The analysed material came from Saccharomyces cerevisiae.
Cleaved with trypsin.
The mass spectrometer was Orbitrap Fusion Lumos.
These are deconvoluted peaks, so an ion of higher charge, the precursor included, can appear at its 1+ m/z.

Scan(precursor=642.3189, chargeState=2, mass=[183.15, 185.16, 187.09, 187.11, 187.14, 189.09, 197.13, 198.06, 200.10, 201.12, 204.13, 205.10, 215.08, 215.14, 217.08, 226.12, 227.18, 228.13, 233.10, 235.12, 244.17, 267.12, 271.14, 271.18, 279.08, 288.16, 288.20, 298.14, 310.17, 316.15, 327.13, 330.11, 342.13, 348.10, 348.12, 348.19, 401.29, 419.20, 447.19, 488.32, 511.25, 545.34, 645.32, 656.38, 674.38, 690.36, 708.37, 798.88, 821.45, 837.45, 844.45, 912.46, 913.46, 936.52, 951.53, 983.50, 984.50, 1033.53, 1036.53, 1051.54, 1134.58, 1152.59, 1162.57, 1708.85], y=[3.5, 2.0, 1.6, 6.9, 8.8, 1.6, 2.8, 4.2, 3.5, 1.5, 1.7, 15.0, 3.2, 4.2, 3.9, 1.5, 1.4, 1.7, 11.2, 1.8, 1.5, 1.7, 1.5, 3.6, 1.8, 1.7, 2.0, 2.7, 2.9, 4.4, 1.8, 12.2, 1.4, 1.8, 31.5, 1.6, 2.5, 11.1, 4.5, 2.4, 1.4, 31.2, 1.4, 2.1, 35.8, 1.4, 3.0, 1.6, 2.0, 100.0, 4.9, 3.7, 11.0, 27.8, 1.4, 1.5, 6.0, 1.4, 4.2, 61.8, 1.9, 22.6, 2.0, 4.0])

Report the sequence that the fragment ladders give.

The 2+ precursor ion, m/z 642.3189, has neutral mass 1282.623 Da.

Starting from water plus a proton (19.018), the y series reads from the C-terminus:
y2 288.20: +269.18 = possibly L/I + R
y3 401.29: +113.09 = L/I
y4 488.32: +87.03 = S
y5 545.34: +57.02 = G
y6 674.38: +129.04 = E
y7 837.45: +163.07 = Y
y8 936.52: +99.07 = V
y9 1051.54: +115.02 = D
y10 1152.59: +101.05 = T
End of the y ladder to MH+: 131.04 = M

b series, read from the N-terminus, starting from a proton (1.007):
b2 233.10: +232.09 = possibly M + T
b3 348.12: +115.02 = D
b4 447.19: +99.07 = V

These steps get as far as MTDVYEGSL[gap 269.18], leaving the gaps open. Any L could be I.

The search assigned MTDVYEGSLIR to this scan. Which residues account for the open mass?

269.18 = IR (calculated 269.185)
Whole peptide: calculated 1282.623 Da, measured 1282.623.

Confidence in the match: 99%
Fragment matches:
mz,ion
189.09,int(TD-CO)
201.12,int(SL)
205.10,a2
215.08,b2-H2O
217.08,int(TD)
227.18,int(LI)
233.10,b2
271.18,y2-NH3
288.20,y2
298.14,int(TDV-H2O)
316.15,int(TDV)
330.11,b3-H2O
348.12,b3
401.29,y3
419.20,a4
447.19,b4
488.32,y4
545.34,y5
656.38,y6-H2O
674.38,y6
837.45,y7
936.52,y8
1033.53,y9-H2O
1051.54,y9
1134.58,y10-H2O
1152.59,y10